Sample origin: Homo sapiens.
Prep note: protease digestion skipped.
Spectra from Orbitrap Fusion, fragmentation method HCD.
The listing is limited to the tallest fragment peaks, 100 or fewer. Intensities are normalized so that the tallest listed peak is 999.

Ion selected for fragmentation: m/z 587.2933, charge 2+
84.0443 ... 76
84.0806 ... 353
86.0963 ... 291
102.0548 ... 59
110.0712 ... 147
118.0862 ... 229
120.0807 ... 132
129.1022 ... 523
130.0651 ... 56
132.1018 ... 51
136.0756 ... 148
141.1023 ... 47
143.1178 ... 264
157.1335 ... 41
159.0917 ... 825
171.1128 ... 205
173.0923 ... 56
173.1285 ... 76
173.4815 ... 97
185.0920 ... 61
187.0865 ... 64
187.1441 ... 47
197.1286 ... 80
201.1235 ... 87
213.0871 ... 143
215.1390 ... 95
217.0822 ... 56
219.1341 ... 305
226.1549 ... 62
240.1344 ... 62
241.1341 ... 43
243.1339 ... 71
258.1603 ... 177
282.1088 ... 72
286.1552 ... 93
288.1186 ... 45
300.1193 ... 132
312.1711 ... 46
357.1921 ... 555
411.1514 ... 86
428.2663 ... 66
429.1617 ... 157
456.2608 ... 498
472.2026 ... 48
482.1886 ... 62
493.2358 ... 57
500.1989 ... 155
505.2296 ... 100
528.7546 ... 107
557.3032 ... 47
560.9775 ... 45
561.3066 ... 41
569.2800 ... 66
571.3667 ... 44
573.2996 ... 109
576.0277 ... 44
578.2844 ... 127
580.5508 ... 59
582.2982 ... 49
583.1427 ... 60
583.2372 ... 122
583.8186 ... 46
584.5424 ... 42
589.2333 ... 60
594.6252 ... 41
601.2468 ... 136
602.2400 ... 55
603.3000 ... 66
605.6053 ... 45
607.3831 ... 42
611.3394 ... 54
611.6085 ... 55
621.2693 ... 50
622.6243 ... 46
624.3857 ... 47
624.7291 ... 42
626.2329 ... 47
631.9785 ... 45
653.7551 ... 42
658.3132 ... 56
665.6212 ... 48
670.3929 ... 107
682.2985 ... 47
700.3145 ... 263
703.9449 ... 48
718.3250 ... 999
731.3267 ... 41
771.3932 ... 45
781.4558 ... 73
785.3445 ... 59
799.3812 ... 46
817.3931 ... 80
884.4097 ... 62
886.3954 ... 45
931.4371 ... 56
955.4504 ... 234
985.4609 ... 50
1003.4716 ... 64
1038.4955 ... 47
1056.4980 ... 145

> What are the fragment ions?
84.0443: imm. E-H2O
102.0548: imm. E
118.0862: y1+
143.1178: a2+
159.0917: imm. W
171.1128: b2+
173.0923: int(AT)
185.0920: int(PD-CO)
197.1286: int(VP)
201.1235: y2-H2O+
213.0871: int(PD)
217.0822: int(SE)
219.1341: y2+
258.1603: int(VW-CO)
282.1088: int(PDS-H2O)
286.1552: int(VW)
288.1186: int(SEA)
300.1193: int(PDS)
357.1921: b3+
428.2663: a4+
429.1617: int(PDSE)
456.2608: b4+
500.1989: int(PDSEA)
578.2844: p-H2O++
601.2468: int(PDSEAT)
621.2693: y6+
700.3145: y7-H2O+
718.3250: y7+
799.3812: y8-H2O+
817.3931: y8+
884.4097: b8+
955.4504: b9+
985.4609: y9-H2O+
1003.4716: y9+
1038.4955: b10-H2O+
1056.4980: b10+

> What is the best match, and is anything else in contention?
AVWVPDSEATV
Confidence: confident

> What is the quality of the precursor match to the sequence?
Referenced to the computed m/z of 587.2930, the error is +0.6 ppm.